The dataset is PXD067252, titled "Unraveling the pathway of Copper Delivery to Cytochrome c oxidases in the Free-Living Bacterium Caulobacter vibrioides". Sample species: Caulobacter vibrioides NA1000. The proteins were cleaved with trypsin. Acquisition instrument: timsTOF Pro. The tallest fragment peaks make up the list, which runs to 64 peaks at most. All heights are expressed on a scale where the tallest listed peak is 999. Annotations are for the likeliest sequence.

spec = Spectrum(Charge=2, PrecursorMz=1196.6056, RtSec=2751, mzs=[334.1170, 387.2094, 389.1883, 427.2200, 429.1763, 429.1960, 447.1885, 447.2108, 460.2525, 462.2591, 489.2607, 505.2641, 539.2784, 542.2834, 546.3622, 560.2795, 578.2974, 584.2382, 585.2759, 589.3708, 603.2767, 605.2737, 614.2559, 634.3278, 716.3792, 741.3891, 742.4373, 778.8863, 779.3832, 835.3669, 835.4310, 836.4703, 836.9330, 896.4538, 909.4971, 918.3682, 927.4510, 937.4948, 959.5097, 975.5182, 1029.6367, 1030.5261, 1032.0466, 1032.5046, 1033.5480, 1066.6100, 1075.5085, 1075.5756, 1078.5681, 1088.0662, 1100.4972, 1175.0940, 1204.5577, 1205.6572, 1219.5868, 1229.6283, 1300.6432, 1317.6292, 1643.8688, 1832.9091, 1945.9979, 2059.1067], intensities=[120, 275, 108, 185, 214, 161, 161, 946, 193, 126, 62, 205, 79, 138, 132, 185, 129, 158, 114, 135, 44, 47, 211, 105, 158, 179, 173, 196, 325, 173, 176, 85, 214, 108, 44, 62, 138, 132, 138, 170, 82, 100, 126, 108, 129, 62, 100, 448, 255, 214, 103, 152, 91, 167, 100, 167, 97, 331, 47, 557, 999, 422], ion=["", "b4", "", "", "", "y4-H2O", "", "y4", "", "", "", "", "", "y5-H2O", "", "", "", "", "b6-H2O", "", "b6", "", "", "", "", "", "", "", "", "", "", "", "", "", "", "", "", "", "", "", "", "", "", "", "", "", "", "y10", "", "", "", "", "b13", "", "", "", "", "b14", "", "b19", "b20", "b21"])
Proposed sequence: GVMVTDPSGVSSSLPAALYILDAE
Confidence in the match: strong
Precursor error: +3.6 ppm; Explained intensity: 39%; Backbone bonds with an ion: 7 of 23; Species: Caulobacter vibrioides; Observed mass: 2391.197 Da